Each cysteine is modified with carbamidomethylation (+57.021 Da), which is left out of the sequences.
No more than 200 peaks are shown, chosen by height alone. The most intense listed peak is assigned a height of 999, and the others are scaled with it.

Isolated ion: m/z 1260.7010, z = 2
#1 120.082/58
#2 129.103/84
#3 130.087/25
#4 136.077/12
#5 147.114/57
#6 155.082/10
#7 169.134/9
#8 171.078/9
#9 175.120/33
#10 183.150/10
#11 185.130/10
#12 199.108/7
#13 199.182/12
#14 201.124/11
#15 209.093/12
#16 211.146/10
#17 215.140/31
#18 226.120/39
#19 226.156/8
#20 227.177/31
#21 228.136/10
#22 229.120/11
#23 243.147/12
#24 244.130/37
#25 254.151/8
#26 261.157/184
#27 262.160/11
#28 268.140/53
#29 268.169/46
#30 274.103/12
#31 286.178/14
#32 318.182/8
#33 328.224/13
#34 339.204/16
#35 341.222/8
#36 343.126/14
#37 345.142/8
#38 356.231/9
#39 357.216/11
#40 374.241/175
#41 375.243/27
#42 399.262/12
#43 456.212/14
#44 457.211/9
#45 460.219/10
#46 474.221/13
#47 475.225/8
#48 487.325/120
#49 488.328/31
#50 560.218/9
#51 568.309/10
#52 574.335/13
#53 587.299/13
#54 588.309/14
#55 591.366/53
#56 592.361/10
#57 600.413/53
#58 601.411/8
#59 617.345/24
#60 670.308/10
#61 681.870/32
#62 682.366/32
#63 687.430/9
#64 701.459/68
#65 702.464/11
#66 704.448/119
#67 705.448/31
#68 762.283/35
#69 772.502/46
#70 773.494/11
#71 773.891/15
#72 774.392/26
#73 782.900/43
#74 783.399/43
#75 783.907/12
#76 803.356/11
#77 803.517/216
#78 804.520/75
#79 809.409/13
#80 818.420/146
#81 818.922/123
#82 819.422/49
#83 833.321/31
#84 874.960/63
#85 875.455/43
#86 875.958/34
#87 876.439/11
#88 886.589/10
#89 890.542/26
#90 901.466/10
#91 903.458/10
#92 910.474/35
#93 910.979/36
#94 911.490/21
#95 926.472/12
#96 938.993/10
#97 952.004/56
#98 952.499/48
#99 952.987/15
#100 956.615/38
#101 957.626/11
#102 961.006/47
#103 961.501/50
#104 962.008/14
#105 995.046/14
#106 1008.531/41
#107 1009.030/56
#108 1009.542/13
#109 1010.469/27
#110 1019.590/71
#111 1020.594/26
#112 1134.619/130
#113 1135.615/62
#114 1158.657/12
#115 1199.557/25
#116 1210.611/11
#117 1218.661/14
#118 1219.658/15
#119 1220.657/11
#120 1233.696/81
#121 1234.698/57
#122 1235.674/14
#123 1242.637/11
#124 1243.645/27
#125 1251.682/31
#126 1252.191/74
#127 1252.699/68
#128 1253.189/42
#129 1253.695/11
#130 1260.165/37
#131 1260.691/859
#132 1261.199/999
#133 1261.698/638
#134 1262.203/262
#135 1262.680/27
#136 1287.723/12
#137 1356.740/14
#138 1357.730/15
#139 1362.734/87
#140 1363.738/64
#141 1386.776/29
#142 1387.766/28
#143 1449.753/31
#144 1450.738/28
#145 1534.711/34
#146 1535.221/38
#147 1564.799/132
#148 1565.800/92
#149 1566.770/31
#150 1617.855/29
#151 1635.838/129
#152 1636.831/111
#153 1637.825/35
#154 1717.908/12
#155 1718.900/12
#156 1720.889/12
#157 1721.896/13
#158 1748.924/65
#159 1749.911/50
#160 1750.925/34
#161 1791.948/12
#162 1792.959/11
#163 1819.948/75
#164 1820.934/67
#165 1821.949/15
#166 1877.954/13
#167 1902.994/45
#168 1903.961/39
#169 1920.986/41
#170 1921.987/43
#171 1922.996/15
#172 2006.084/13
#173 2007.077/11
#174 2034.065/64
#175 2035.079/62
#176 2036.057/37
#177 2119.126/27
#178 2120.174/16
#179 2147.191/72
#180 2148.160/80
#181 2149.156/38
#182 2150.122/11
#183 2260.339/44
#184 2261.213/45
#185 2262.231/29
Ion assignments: 147.114 [y1], 261.157 [y2], 374.241 [y3], 487.325 [y4], 600.413 [y5], 701.459 [y6], 772.502 [y7], 956.615 [y9], 1158.657 [y11], 1287.723 [y12], 1386.776 [y13], 1717.908 [y16], 268.140 [b2], 591.366 [b5], 704.448 [b6], 803.517 [b7], 890.542 [b8], 1019.590 [b9], 1134.619 [b10], 1233.696 [b11], 617.345 [b11^2+], 1362.734 [b12], 681.870 [b12^2+], 1449.753 [b13], 1564.799 [b14], 782.900 [b14^2+], 1635.838 [b15], 818.420 [b15^2+], 1748.924 [b16], 874.960 [b16^2+], 1819.948 [b17], 910.474 [b17^2+], 1920.986 [b18], 961.006 [b18^2+], 2034.065 [b19], 2147.191 [b20], 129.103 [y1-H2O], 130.087 [y1-NH3], 243.147 [y2-H2O], 244.130 [y2-NH3], 356.231 [y3-H2O], 357.216 [y3-NH3], 574.335 [b5-NH3], 687.430 [b6-NH3], 773.891 [b14-H2O^2+], 774.392 [b14-NH3^2+], 809.409 [b15-H2O^2+], 901.466 [b17-H2O^2+], 1902.994 [b18-H2O], 1903.961 [b18-NH3], 952.004 [b18-H2O^2+], 1008.531 [b19-H2O^2+], 1009.030 [b19-NH3^2+], 1791.948 [a17], 2006.084 [a19], 1251.682 [p-H2O^2+], 1252.191 [p-NH3^2+], 183.150 [int(PL-CO)], 185.130 [int(AL)], 199.182 [int(LL-CO)], 201.124 [int(VE-CO)], 211.146 [int(PL)], 215.140 [int(TL)], 227.177 [int(LL)], 228.136 [int(LN)], 229.120 [int(VE)], 268.169 [int(LAT-H2O)], 274.103 [int(SDA)], 286.178 [int(LAT)], 328.224 [int(TLI)], 341.222 [int(ILN)], 399.262 [int(LATL)], 262.160 [y2 iso1], 375.243 [y3 iso1], 488.328 [y4 iso1], 601.411 [y5 iso1], 682.366 [b12^2+ iso1], 702.464 [y6 iso1], 705.448 [b6 iso1], 783.399 [b14^2+ iso1], 783.907 [b14^2+ iso2], 804.520 [b7 iso1], 818.922 [b15^2+ iso1], 819.422 [b15^2+ iso2], 875.455 [b16^2+ iso1], 875.958 [b16^2+ iso2], 910.979 [b17^2+ iso1], 952.499 [b18-H2O^2+ iso1], 957.626 [y9 iso1], 961.501 [b18^2+ iso1], 962.008 [b18^2+ iso2], 1020.594 [b9 iso1], 1135.615 [b10 iso1], 1234.698 [b11 iso1], 1252.699 [p-NH3^2+ iso1], 1363.738 [b12 iso1], 1565.800 [b14 iso1], 1636.831 [b15 iso1], 1637.825 [b15 iso2], 1718.900 [y16 iso1], 1792.959 [a17 iso1], 1921.987 [b18 iso1], 1922.996 [b18 iso2], 2007.077 [a19 iso1], 2035.079 [b19 iso1]
Best candidate: (pyro)-QRPLLIVSEDVESDALATLILNK
Match probability: 99%
Could also be: -
Modifications: cyclisation to pyroglutamate on the N-terminus | Formula: C112H190N28O37 | Error: +1.1 ppm | Backbone bonds with an ion: 19 of 22 | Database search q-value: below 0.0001 | Residues the ladder does not order: Q1-R2, P3-L5

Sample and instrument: This one is from Arabidopsis thaliana. Sample conditions: strain: Col-0; genotype: wild type; material: seedlings (cotyledons); treatment: none (no lincomycin); time: 6 days after sowing; extract: soluble protein fraction. Proteolysis was carried out with trypsin. The peptides were measured on Q Exactive.